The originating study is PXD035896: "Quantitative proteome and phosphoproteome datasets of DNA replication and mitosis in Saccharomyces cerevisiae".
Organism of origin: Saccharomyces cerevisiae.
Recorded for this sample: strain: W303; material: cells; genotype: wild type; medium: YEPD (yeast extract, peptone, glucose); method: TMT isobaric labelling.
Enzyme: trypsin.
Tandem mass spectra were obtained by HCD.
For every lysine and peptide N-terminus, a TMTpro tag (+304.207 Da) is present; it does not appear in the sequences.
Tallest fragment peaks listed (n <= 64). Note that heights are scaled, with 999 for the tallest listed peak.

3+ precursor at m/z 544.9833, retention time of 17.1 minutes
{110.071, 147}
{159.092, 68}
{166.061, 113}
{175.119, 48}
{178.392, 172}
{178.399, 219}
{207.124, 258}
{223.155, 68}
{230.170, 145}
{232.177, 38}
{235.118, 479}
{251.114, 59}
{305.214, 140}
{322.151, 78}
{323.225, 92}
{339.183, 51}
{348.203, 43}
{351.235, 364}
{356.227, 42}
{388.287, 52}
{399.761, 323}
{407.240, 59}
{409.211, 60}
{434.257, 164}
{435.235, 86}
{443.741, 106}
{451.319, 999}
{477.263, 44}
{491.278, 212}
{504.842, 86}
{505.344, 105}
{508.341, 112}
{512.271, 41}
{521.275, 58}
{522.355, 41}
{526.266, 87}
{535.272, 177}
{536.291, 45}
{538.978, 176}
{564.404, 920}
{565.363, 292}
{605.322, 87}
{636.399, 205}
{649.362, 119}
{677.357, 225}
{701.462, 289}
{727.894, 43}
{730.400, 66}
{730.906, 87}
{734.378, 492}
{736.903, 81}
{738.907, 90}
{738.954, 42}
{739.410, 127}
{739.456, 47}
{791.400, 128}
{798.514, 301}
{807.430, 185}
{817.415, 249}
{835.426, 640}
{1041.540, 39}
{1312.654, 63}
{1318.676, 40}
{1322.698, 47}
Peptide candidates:
#1 EGWGTPHIK 99%
Modified residues: only the fixed ones
Intensity explained: 67%
From protein: Branched-chain-amino-acid aminotransferase, mitochondrial (BAT1, P38891)
Position in protein: 64-72
Organism: Saccharomyces cerevisiae
Neutral mass: 1631.928 Da
Order not shown by the fragments: none
Assigned peaks:
* 451.319 = y1 +K
* 564.404 = y2 +I
* 701.462 = y3 +H
* 351.235 = y3^2+
* 798.514 = y4 +P
* 399.761 = y4^2+
* 434.257 = b1 +E
* 491.278 = b2 +G
* 677.357 = b3 +W
* 734.378 = b4 +G
* 835.426 = b5 +T
* 535.272 = b7^2+ +PH
* 817.415 = b5-H2O
* 526.266 = b7-H2O^2+
* 649.362 = a3
* 807.430 = a5
* 538.978 = parent-H2O^3+
* 207.124 = int. PH-CO
* 235.118 = int. PH
* 348.203 = int. PHI
* 110.071 = H immonium
* 159.092 = W immonium
* 305.214 = intact tag